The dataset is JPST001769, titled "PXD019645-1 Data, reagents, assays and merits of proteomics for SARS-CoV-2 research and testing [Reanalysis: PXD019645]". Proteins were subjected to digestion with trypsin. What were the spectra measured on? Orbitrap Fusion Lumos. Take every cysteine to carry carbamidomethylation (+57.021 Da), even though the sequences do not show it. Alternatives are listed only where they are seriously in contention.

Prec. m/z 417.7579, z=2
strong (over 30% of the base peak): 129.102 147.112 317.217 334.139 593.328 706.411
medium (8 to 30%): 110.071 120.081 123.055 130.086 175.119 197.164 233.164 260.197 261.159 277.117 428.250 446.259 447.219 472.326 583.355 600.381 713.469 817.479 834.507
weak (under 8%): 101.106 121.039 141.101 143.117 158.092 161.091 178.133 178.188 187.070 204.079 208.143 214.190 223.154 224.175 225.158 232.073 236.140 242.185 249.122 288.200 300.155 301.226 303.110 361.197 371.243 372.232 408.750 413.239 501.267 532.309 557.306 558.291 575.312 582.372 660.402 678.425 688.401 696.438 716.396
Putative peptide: KLFEGLK, 0.50 / KIFEGIK, 0.50
These differ only by I and L, which have the same mass.
Precursor neutral mass: 833.501 Da
Marked peaks under the best match: a1 101.106, imm(F) 120.081, y1-18 129.102, y1-17 130.086, y1 147.112, int. EG 187.070, a2 214.190, b2-18 224.175, b2-17 225.158, int. LF-28 233.164, b2 242.185, int. FE-28 249.122, y2 260.197, int. LF 261.159, int. FE 277.117, int. EGL 300.155, y3 317.217, int. FEG 334.139, b3-18 371.243, b3-17 372.232, precursor-18(2+) 408.750, y4-18 428.250, y4 446.259, b4-17 501.267, b5-18 557.306, b5-17 558.291, b5 575.312, y5 593.328, a6 660.402, b6 688.401, y6 706.411, precursor 834.507